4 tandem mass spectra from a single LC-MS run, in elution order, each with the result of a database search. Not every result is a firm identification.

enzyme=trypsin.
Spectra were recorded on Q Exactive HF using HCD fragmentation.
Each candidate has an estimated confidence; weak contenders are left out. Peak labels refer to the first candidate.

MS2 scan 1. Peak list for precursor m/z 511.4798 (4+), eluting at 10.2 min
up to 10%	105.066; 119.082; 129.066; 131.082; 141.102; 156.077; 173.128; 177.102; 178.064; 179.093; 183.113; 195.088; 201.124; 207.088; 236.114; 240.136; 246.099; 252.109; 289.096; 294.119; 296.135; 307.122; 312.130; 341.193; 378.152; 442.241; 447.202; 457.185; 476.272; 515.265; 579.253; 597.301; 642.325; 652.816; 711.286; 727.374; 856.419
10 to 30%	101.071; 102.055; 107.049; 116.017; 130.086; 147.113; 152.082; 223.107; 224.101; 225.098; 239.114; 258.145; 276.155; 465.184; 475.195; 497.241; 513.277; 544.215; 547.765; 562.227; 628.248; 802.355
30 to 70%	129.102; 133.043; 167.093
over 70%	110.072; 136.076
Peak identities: y1 = 147.113; y2 = 276.155; y4 = 476.272; y6 = 727.374; y7 = 856.419; y8++ = 497.241; y9++ = 547.765; y10++ = 597.301; b2 = 225.098; b3 = 312.130; b4 = 475.195; b5 = 562.227; y1-H2O = 129.102; y1-NH3 = 130.086; y2-H2O = 258.145; y11-NH3++ = 652.816; b2-H2O = 207.088; b3-H2O = 294.119; b4-H2O = 457.185; b5-H2O = 544.215; a4 = 447.202; int(VT-CO) = 173.128; int(VT-H2O) = 183.113; int(VT) = 201.124; int(TH) = 239.114; int(GH[Carbamidomethyl]) = 252.109; int(C[Carbamidomethyl]Q) = 289.096; int(H[Carbamidomethyl]T) = 296.135; Q immonium = 101.071; E immonium = 102.055; H immonium = 110.072; C(cam) immonium = 133.043; Y immonium = 136.076
Sequence: HSSYSC[Carbamidomethyl]QVTHEGH[Carbamidomethyl]TVEK
Confidence in the match: 70%

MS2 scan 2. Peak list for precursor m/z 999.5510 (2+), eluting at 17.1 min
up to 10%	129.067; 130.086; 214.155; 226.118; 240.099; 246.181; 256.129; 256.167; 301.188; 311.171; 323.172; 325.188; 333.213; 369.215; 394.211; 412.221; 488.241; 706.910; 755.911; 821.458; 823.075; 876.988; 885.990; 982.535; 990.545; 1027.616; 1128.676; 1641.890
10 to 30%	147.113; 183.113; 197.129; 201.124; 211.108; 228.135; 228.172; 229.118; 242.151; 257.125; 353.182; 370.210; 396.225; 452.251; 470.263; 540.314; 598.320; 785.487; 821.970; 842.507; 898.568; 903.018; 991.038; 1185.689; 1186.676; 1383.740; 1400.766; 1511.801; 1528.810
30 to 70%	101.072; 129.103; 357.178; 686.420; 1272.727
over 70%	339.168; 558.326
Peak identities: y1 = 147.113; y2 = 246.181; y3 = 333.213; y6 = 558.326; y7 = 686.420; y8 = 785.487; y9 = 898.568; y10 = 1027.616; y11 = 1128.676; y12 = 1185.689; y13 = 1272.727; y14 = 1400.766; y15 = 1528.810; y16 = 1641.890; y16++ = 821.458; b2 = 229.118; b3 = 357.178; b4 = 470.263; b5 = 598.320; y1-H2O = 129.103; y1-NH3 = 130.086; y2-H2O = 228.172; y6-H2O = 540.314; y14-NH3 = 1383.740; y15-NH3 = 1511.801; y15-H2O++ = 755.911; y17-NH3++ = 876.988; b2-H2O = 211.108; b3-H2O = 339.168; b4-H2O = 452.251; a2 = 201.124; parent-H2O++ = 990.545; parent-NH3++ = 991.038; int(GA) = 129.067; int(QL-CO) = 214.155; int(PGA) = 226.118; int(VQ) = 228.135; int(QL) = 242.151; int(QQ) = 257.125; int(QLQ) = 370.210; int(PGASV) = 412.221; Q immonium = 101.072
Sequence: EVQLQQSGTELVKPGASVK
Confidence in the match: 75%

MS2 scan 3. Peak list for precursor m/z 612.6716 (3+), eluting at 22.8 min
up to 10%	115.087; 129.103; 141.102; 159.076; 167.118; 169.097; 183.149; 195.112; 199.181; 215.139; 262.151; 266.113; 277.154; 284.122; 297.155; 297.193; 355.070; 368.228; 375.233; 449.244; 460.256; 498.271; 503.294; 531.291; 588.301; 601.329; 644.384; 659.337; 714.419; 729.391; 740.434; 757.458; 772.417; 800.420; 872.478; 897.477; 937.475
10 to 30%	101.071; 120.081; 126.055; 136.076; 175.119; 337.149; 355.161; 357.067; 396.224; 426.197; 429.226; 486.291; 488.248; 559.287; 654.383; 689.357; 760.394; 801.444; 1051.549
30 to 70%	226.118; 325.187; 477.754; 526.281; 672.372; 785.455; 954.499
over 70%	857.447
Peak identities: y1 = 175.119; y2 = 262.151; y3 = 375.233; y4 = 503.294; y5 = 689.357; y6 = 760.394; y7 = 857.447; y7++ = 429.226; y8 = 954.499; y8++ = 477.754; y9 = 1051.549; y9++ = 526.281; b2 = 169.097; b3 = 297.155; b4 = 396.224; b5 = 559.287; b6 = 672.372; b7 = 785.455; y8-NH3 = 937.475; a2 = 141.102; a4 = 368.228; a5 = 531.291; a7 = 757.458; int(PP-CO) = 167.118; int(PP) = 195.112; int(PQ) = 226.118; int(YI) = 277.154; int(PQV) = 325.187; int(PAE[Carbamidomethyl]-H2O) = 337.149; int(PAE[Carbamidomethyl]) = 355.161; int(PQVY) = 488.248; int(PQVYIL) = 714.419; Q immonium = 101.071; Y immonium = 136.076
Sequence: APQVYILPPPAE[Carbamidomethyl]QLSR
Confidence in the match: 90%
PTMs: carbamidomethylation on E12
Calculated mass: 1834.9941 Da
Share of listed intensity explained: 73%

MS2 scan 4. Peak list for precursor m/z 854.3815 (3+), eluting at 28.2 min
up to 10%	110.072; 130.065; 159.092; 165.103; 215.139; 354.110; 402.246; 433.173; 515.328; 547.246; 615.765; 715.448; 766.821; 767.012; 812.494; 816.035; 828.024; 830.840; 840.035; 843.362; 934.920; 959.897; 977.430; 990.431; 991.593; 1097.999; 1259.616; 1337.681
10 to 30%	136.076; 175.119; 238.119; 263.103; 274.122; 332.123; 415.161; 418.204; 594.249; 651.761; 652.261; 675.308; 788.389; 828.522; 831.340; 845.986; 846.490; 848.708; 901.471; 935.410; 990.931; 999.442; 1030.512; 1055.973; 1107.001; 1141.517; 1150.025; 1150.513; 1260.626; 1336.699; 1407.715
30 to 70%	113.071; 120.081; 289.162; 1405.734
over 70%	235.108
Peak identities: y1 = 175.119; y2 = 289.162; y3 = 418.204; y4 = 547.246; y4++ = 274.122; y5 = 675.308; y6 = 788.389; y7 = 901.471; y8 = 1030.512; y10 = 1259.616; y16++ = 999.442; y17++ = 1055.973; y19++ = 1150.025; y19+++ = 767.012; y20+++ = 816.035; b2 = 263.103; y16-H2O++ = 990.431; y16-NH3++ = 990.931; y18-NH3++ = 1097.999; y19-NH3++ = 1141.517; b3-H2O = 332.123; b4-H2O = 433.173; a2 = 235.108; parent-NH3+++ = 848.708; int(TL) = 215.139; F immonium = 120.081; y10 iso1 = 1260.626
Sequence: DFSTLESQLQDTQELLQEENR, carrying a calcium ion in place of two protons (+37.947 Da) at an undetermined site
Confidence in the match: 90%
From protein: Myosin-9 (PAL_GLEAN10015410, L5KG11)
Protein's organism: Pteropus alecto